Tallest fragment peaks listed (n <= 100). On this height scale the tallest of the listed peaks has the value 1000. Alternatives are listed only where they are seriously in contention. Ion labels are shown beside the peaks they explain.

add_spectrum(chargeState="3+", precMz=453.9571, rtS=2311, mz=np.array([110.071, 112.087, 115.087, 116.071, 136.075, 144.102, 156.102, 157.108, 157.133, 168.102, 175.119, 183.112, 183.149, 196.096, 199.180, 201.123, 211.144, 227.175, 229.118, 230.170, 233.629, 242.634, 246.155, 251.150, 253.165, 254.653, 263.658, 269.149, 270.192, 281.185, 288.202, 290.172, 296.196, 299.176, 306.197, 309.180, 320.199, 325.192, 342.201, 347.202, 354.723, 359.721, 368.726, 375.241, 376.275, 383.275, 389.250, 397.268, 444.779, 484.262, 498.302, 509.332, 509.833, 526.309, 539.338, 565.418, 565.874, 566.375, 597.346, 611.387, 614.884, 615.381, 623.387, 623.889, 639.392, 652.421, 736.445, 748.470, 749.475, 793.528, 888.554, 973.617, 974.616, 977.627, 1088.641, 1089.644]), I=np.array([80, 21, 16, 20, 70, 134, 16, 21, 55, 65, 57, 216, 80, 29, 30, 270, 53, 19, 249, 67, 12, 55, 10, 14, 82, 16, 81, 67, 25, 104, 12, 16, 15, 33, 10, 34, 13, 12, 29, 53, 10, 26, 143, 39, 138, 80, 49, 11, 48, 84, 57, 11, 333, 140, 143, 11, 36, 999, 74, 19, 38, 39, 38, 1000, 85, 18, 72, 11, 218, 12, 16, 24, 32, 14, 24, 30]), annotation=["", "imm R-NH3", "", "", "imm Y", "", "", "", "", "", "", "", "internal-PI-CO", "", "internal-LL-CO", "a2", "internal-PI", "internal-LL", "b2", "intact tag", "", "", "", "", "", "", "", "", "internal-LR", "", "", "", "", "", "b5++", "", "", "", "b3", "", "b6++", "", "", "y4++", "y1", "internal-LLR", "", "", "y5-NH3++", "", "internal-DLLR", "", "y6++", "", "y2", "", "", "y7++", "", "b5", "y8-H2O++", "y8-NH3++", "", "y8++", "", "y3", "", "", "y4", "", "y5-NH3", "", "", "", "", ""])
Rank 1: LDLLRPIYK[TMT6plex] (99%)
PTMs: a TMT 6/10/11-plex tag on K9; Calculated mass: 1358.8489 Da; Mass error: +0.4 ppm; Bond coverage: 7 of 8; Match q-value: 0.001; From protein: S-adenosylmethionine synthase (metK, A0A6P1ZJX8); Residues: 349-357; Protein's organism: Oceanidesulfovibrio marinus; Order taken from the database: L4-R5

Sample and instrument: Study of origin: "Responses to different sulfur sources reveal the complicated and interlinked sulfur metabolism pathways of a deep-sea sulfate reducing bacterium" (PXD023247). Sample species: Oceanidesulfovibrio marinus. Sample details: run type: fraction series; strain: CS1; material: cells. Peptides were generated by digestion with trypsin. Fragmentation was carried out by HCD, with Q Exactive Plus as the instrument.